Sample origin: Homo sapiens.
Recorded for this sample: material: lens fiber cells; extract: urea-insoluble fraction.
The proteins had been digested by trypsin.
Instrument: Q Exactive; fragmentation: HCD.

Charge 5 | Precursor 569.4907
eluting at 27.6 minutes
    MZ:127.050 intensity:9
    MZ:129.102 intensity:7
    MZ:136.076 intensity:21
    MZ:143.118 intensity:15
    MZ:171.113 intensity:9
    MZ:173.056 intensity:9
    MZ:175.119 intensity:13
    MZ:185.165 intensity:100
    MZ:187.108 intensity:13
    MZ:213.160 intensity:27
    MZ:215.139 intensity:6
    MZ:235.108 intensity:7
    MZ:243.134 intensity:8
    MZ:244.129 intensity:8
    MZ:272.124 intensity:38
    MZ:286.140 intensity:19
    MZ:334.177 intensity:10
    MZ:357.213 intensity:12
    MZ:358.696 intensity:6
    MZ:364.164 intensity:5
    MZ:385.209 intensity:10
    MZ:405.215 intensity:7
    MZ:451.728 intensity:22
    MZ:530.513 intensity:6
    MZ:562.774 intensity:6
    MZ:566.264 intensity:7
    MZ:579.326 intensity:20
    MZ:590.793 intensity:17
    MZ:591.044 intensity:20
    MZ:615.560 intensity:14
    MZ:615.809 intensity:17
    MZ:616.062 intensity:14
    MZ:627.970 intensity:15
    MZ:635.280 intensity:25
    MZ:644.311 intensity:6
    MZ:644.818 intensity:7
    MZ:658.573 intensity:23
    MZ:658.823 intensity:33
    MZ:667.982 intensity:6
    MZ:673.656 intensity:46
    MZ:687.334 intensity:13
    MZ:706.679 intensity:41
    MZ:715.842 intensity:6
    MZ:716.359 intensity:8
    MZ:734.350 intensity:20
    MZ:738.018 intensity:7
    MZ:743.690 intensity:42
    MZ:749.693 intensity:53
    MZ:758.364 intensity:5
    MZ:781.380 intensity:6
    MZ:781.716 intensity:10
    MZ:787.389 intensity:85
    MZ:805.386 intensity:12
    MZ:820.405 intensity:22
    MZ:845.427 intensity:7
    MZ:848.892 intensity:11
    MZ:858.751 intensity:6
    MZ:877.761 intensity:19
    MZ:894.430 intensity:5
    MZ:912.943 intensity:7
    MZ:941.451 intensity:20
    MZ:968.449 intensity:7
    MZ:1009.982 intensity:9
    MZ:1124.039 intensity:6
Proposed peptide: VLGDVIEVHGKH(+57.02)EERQDEHGFISR
Probability correct: 40%
Could also be: VLGDVIEVHGKHEE(+57.02)RQDEHGFISR (prob. 10%); VLGDVIEVHGKHE(+57.02)ERQDEHGFISR (prob. 5%); VLGDVIEVHGKHEERQD(+57.02)EHGFISR (prob. 5%); none of these (prob. 40%)
Too few site-determining ions to place the modification firmly.
Precursor neutral mass: 2842.417 Da
Fragment matches, assuming the first:
- 143.12: internal LG-CO
- 171.11: internal LG
- 173.06: internal GD
- 175.12: y1
- 185.17: a2
- 213.16: b2
- 215.14: internal IE-CO
- 243.13: internal IE
- 272.12: internal GDV
- 286.14: internal LGD
- 357.21: a4
- 358.70: y6^2
- 385.21: b4
- 405.22: internal GFIS
- 566.26: y13^3
- 579.33: y5
- 627.97: y15^3
- 673.66: y16^3
- 687.33: y11^2
- 706.68: y17^3
- 749.69: y18^3
- 787.39: y19^3
- 820.41: y20^3
- 845.43: y7
- 848.89: y13^2
- 858.75: y21^3
- 877.76: y22^3
- 912.94: y14^2
- 941.45: y15^2
- 1009.98: y16^2
- 1124.04: y18^2